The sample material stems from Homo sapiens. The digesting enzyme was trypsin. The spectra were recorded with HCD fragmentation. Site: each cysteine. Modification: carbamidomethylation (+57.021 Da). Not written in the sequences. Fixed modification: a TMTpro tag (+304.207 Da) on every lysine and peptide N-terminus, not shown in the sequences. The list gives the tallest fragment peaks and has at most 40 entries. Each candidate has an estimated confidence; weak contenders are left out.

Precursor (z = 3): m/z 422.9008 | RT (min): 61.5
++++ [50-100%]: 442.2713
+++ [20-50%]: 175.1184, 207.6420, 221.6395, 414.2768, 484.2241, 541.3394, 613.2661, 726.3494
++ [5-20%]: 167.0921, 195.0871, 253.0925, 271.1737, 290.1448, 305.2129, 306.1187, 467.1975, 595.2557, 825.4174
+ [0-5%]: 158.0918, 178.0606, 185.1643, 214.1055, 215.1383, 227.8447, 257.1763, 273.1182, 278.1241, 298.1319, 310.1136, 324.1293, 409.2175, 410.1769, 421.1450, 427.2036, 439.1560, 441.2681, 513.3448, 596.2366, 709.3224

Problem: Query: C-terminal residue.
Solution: Arginine, i.e. R.

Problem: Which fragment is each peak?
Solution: 158.0918 (y1-NH3+) | 167.0921 (int GH-CO) | 175.1184 (y1+) | 195.0871 (int GH) | 214.1055 (y3++) | 221.6395 (b1++) | 253.0925 (int HD) | 271.1737 (b2++) | 273.1182 (y2-NH3+) | 290.1448 (y2+) | 298.1319 (y5-H2O++) | 305.2129 (intact tag) | 306.1187 (int EGH-H2O) | 310.1136 (int GHD) | 324.1293 (int EGH) | 410.1769 (y3-NH3+) | 414.2768 (a1+) | 427.2036 (y3+) | 439.1560 (int EGHD) | 442.2713 (b1+) | 467.1975 (y4-NH3+) | 484.2241 (y4+) | 513.3448 (a2+) | 541.3394 (b2+) | 595.2557 (y5-H2O+) | 596.2366 (y5-NH3+) | 613.2661 (y5+) | 709.3224 (y6-NH3+) | 726.3494 (y6+) | 825.4174 (y7+)

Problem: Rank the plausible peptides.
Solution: HVLEGHDR
ID confidence: confident